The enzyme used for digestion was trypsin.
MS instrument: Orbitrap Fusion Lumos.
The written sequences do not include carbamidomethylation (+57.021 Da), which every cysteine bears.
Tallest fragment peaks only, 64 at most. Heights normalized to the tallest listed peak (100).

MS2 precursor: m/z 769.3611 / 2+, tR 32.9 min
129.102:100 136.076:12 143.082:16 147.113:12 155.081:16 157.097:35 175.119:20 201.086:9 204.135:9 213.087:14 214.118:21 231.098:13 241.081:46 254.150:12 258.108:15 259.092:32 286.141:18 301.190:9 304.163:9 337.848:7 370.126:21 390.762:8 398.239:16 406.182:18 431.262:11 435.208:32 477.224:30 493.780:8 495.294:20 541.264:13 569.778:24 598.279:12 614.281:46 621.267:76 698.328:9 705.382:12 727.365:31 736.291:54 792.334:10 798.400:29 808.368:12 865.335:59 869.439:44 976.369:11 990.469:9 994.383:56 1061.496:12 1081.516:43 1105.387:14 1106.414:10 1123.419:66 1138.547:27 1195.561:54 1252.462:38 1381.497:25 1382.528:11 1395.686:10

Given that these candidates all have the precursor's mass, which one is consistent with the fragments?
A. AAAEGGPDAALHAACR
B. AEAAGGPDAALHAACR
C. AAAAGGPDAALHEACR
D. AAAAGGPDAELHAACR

A

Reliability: 90%
Matched peaks: [(143.082, "b2"), (175.119, "y1"), (214.118, "b3"), (258.108, "internal AEG"), (406.182, "y3"), (477.224, "y4"), (541.264, "y10++"), (569.778, "y11++"), (598.279, "y12++"), (614.281, "y5"), (698.328, "y14++"), (727.365, "y6"), (798.400, "y7"), (869.439, "y8"), (1061.496, "b12"), (1081.516, "y10"), (1138.547, "y11"), (1195.561, "y12")]
Apparently also in the isolation window: GVEEEEEDGEMRE [z=2] - b2 157.097, b3 286.141, y2 304.163, y5 621.267, y6 736.291, y7 865.335, y9 1123.419, y10 1252.462, y11 1381.497